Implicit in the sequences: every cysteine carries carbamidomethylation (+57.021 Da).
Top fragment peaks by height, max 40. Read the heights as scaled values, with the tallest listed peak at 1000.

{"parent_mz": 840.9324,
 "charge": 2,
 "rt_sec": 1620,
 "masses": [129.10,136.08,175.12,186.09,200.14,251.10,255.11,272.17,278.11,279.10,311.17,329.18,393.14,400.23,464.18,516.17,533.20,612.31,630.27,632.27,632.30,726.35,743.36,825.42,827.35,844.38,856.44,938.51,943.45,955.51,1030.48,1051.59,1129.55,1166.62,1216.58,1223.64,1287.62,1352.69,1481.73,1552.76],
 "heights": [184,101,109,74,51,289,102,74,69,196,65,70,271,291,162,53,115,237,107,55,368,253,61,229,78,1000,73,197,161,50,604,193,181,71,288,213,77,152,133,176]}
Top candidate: KAEEGDLLVNPDQPR (99%)
Modifications: none | Formula: C71H117N21O26 | Calculated mass: 1679.8479 Da | Precursor mass error: +1.4 ppm | Matched intensity: 38% | Bonds covered: 12 of 14 | Source protein: Leucine-rich repeat serine/threonine-protein kinase 2 (LRRK2, Q5S007) | Position in protein: 1833-1847 | Species: Homo sapiens
Explained peaks:
175.12  y1
200.14  b2
272.17  y2
311.17  b3-H2O
329.18  b3
400.23  y3
612.31  y5
630.27  b6
726.35  y6
743.36  b7
825.42  y7
856.44  b8
938.51  y8
955.51  b9
1051.59  y9
1223.64  y11
1352.69  y12
1481.73  y13
1552.76  y14
Probably co-isolated: DYNASVSVPDSSGPER, 2+, precursor 840.38. Ions: b2 279.10, b3 393.14, b4 464.18, y6 632.30, y8 844.38, y9 943.45, y10 1030.48, y11 1129.55, y12 1216.58, y13 1287.62

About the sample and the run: Source organism: Homo sapiens. Sample conditions: clinical group: histologically normal; time: adult; material: monocytes; extract: basic reversed-phase peptide fractionation; method: basic reversed-phase fractionation, LTQ Orbitrap Elite; fraction: 14. The protease here was trypsin. Which fragmentation method? HCD.